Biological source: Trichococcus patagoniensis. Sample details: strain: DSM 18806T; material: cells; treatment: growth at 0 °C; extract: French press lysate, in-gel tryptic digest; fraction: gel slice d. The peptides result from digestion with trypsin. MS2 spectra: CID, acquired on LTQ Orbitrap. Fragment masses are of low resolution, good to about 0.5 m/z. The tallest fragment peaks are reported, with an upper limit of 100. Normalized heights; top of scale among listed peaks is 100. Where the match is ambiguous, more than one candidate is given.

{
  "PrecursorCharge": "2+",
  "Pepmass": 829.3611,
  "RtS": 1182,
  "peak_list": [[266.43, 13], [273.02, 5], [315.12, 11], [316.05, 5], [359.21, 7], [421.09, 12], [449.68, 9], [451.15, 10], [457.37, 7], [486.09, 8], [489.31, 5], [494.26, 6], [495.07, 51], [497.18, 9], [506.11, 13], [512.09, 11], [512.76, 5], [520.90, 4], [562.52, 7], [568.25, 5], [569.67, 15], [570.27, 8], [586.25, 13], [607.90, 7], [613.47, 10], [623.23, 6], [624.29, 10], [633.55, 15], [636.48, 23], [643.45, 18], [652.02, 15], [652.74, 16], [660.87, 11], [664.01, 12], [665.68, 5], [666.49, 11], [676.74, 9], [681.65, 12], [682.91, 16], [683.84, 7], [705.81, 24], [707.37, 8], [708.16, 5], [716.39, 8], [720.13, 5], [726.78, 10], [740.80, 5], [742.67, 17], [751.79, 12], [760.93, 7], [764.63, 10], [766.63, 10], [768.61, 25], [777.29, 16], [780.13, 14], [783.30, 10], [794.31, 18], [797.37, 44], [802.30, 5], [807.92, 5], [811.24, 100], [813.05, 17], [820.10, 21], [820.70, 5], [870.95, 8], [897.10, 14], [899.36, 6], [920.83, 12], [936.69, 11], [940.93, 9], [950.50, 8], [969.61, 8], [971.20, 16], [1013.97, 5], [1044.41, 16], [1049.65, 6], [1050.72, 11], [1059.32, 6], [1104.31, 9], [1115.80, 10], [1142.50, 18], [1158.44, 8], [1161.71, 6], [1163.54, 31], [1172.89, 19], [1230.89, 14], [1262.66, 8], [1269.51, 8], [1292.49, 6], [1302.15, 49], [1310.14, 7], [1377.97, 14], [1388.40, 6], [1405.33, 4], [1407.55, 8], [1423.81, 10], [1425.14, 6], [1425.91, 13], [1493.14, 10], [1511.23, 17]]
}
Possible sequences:
1. EIIEEM[Oxidation]C[Carbamidomethyl]EIM[Oxidation]NSK, near certain, 98%
PTMs: oxidation on M6, carbamidomethylation on C7 and oxidation on M10; Calculated mass: 1656.7045 Da; Precursor error: +1.9 ppm; Share of listed intensity explained: 17%; Backbone bonds with an ion: 5 of 12; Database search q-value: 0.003; Protein match: Purine operon repressor PurR (C8U37_10353, A0A2T5IPD0); Taxon: Trichococcus patagoniensis; Precursor neutral mass: 1656.708 Da; Order not fixed by the main ion series: C7-I9, M10-K13
Identified fragments: y4 = 495.07, y10 = 1302.15, b9 = 1163.54, parent-18^2 = 820.10, y8 = 1044.41, y7 = 897.10, a5 = 586.25, y12^2 = 764.63, b10-18 = 1292.49, y6-17 = 720.13